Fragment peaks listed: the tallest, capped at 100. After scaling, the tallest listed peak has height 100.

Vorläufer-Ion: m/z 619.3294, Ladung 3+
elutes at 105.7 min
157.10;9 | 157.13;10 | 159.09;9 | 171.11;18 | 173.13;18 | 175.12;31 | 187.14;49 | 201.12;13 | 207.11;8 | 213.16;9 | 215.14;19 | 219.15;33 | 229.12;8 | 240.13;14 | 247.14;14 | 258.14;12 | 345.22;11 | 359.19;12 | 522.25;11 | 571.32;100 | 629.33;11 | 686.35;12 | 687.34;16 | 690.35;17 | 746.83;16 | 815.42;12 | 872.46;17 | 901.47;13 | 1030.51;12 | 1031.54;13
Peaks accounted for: b2 at 171.11; SL-CO internal at 173.13; y1 at 175.12; SL internal at 201.12; LD internal at 229.12; b3-H2O at 240.13; b3 at 258.14; y3 at 345.22; y5 at 571.32; y11^2+ at 629.33; y6 at 686.35; y8 at 901.47; y9 at 1030.51
Assignment: IGSLLDVQESKDPEGLR
Reliability: firm, 99%
Modified residues: none | Elemental formula: C79H134N22O29 | Matched intensity: 50% | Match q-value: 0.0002 | Observed mass: 1854.966 Da | Order not fixed by the main ion series: I1-G2, L4-D6, V7-Q8, S10-K11, P13-E14, G15-L16

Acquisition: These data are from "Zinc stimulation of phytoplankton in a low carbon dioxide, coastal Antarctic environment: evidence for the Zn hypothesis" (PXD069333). Recorded for this sample: organism: marine phytoplankton community (marine metagenome); material: seawater particulate biomass on GFF filter; setting: coastal Antarctic surface ocean, shipboard incubation. The digestion used trypsin. Acquired on Orbitrap Fusion.